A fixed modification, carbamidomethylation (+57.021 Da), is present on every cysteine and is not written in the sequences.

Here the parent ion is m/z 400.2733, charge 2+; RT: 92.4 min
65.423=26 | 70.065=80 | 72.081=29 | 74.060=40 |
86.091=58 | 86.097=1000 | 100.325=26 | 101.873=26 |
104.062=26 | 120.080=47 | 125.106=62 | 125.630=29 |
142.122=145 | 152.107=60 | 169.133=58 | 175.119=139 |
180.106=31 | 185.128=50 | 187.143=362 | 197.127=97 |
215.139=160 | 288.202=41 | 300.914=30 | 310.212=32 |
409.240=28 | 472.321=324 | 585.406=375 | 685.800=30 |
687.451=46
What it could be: {"LTLALLR": "very high, 99%"}
Chemical formula: C37H70N10O9
Intensity explained: 76%
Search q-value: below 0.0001
Taxon: Bacillus atrophaeus
Precursor neutral mass: 798.532 Da
Ion assignments: 74.060 imm(T), 86.097 imm(L/I), 175.119 y1, 185.128 internal LA, 187.143 a2, 197.127 b2-H2O, 215.139 b2, 288.202 y2, 310.212 b3-H2O, 472.321 y4, 585.406 y5

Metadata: Sampled organism(s): Bacillus atrophaeus ATCC 9372. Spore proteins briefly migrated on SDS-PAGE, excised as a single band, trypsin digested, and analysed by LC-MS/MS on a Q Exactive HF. Recorded for this sample: strain: ATCC 9372; material: spores; extract: SDS-PAGE single band, trypsin digest. Enzymatic digestion was performed using trypsin. These spectra were measured on Q Exactive HF.